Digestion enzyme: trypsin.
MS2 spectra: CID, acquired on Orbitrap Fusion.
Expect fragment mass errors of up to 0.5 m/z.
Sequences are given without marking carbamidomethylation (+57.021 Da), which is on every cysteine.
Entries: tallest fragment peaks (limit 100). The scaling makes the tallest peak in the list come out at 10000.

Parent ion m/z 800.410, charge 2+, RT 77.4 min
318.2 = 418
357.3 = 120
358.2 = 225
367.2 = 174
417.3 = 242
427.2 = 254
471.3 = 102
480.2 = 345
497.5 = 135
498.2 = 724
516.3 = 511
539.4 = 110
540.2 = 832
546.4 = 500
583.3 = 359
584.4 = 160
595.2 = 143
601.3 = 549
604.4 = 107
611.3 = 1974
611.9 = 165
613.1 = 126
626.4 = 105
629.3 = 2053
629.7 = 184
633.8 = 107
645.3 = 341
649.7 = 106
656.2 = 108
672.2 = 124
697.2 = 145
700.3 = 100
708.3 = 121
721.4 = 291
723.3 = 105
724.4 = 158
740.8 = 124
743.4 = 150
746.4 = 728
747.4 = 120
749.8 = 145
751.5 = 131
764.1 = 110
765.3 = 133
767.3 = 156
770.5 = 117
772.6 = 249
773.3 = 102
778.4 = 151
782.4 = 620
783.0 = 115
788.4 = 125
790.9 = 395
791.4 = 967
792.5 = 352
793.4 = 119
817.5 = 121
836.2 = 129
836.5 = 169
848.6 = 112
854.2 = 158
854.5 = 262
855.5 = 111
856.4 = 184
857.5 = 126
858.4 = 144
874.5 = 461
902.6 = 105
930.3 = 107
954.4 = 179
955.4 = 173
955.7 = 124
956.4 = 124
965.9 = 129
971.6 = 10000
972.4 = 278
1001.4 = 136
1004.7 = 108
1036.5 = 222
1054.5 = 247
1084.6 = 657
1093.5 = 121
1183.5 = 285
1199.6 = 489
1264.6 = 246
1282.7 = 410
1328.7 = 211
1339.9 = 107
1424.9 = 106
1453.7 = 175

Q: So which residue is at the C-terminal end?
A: K (lysine).

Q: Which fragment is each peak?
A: 318.2 -> y(3) +GNK, 417.3 -> y(4) +V, 546.4 -> y(5) +E, 645.3 -> y(6) +V, 746.4 -> y(7) +T, 874.5 -> y(9) +GA, 971.6 -> y(10) +P, 1084.6 -> y(11) +L, 1199.6 -> y(12) +D, 1328.7 -> y(13) +E, 721.4 -> y(14)++ +I, 516.3 -> b(5), 629.3 -> b(6) +L, 854.5 -> b(9) +PGA, 1054.5 -> b(11) +TV, 1183.5 -> b(12) +E, 1282.7 -> b(13) +V, 498.2 -> b(5)-H2O, 611.3 -> b(6)-H2O, 1036.5 -> b(11)-H2O, 1264.6 -> b(13)-H2O, 601.3 -> a(6), 791.4 -> prec-H2O++, 747.4 -> y(7) isotope, 855.5 -> b(9) isotope, 972.4 -> y(10) isotope

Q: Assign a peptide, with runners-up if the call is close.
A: ASIEDLPGATVEVGNK
Certainty: 0.99

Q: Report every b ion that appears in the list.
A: b5, b6, b9, b11, b12 and b13.

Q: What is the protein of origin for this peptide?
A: Uncharacterized protein (AB1Y20_018575, A0AB34JQB4), residues 32 to 47.